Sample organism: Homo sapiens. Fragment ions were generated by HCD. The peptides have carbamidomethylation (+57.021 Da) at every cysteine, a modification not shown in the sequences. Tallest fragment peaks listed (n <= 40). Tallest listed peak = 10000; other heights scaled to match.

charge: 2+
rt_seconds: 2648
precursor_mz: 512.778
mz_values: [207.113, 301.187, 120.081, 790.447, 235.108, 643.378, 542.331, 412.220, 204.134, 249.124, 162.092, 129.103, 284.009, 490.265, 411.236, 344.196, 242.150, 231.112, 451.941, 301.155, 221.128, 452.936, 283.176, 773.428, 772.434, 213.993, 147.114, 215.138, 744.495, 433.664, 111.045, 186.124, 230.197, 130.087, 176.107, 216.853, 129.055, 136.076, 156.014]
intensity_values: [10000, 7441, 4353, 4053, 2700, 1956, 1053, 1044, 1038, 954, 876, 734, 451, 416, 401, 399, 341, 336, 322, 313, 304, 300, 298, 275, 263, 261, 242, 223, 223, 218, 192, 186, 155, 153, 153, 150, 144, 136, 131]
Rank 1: SFFTLQPGK (confident)
Modifications: none | Elemental formula: C49H73N11O13 | Calculated monoisotopic mass: 1023.5389 Da | Intensity explained: 90% | Species: Homo sapiens | Order not shown by the fragments: S1-F2, L5-Q6
Fragment ions:
m/z 120.081: imm. F
m/z 129.103: y1-H2O
m/z 130.087: y1-NH3
m/z 147.114: y1
m/z 186.124: y2-H2O
m/z 204.134: y2
m/z 207.113: a2
m/z 215.138: internal TL
m/z 221.128: internal FT-CO
m/z 231.112: internal FT-H2O
m/z 235.108: b2
m/z 242.150: internal LQ
m/z 249.124: internal FT
m/z 283.176: y3-H2O
m/z 301.187: y3
m/z 411.236: y4-H2O
m/z 412.220: y4-NH3
m/z 490.265: internal FTLQ
m/z 542.331: y5
m/z 643.378: y6
m/z 772.434: y7-H2O
m/z 773.428: y7-NH3
m/z 790.447: y7